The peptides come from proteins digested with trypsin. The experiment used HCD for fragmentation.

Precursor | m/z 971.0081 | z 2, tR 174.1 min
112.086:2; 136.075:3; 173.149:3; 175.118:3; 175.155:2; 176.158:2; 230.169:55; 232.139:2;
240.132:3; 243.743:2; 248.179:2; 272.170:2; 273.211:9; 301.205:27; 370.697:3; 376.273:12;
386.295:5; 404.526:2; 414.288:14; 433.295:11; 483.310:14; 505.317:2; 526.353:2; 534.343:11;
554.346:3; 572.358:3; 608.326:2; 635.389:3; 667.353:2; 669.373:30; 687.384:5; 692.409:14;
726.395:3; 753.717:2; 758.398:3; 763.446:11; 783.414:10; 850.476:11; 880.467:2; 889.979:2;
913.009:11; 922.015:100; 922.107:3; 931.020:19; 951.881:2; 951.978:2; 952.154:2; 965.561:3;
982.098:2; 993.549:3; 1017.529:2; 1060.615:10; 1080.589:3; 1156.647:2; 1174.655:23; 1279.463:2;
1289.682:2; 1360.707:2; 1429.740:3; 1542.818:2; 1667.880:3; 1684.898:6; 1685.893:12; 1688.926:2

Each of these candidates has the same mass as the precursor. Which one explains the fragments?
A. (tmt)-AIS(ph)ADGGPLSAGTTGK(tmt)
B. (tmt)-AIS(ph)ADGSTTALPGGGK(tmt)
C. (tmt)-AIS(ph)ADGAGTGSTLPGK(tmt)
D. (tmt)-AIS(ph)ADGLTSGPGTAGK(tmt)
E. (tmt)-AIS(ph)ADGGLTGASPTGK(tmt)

The answer is A, (tmt)-AIS(ph)ADGGPLSAGTTGK(tmt).

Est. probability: 99%
Annotated peaks: 376.273 = y1+, 433.295 = y2+, 534.343 = y3+, 635.389 = y4+, 692.409 = y5+, 763.446 = y6+, 850.476 = y7+, 1060.615 = y9+, 1174.655 = y11+, 1289.682 = y12+, 1360.707 = y13+, 301.205 = b1+, 414.288 = b2+, 1156.647 = y11-H2O+, 1429.740 = y14-H3PO4+, 1542.818 = y15-H3PO4+, 483.310 = b3-H3PO4+, 554.346 = b4-H3PO4+, 669.373 = b5-H3PO4+, 726.395 = b6-H3PO4+, 783.414 = b7-H3PO4+, 880.467 = b8-H3PO4+, 993.549 = b9-H3PO4+, 1080.589 = b10-H3PO4+, 273.211 = a1+, 386.295 = a2+, 922.015 = precursor-H3PO4++, 230.169 = cleaved tag